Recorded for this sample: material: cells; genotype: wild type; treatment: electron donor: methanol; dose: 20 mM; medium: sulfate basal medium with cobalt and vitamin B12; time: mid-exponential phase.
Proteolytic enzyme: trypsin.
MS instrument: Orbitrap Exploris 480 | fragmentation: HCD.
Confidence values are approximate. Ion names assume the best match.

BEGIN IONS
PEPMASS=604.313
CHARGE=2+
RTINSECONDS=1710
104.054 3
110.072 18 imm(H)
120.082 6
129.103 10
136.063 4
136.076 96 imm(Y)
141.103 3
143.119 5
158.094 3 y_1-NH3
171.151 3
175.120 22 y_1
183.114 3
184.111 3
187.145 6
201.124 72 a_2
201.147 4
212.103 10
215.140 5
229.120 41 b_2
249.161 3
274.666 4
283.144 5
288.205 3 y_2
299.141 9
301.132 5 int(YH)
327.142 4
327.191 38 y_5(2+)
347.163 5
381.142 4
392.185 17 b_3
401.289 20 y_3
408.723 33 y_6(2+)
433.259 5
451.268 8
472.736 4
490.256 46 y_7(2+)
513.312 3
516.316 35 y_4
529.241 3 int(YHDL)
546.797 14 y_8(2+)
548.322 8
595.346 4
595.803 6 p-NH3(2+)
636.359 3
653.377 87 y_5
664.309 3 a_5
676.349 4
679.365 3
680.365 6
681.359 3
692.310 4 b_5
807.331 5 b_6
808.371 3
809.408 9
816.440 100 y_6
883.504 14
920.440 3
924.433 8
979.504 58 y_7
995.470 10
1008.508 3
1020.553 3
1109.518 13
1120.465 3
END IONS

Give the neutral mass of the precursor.
The neutral mass is 1206.611 Da, from (m/z − 1.00728) × 2.

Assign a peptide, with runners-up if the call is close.
DLYYHDLLR
Posterior probability: 99%
Could also be: nothing close

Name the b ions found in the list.
b2, b3, b5 and b6.

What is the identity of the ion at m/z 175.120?
It is y_1 at m/z 175.120: the last residue (R), charge 1+.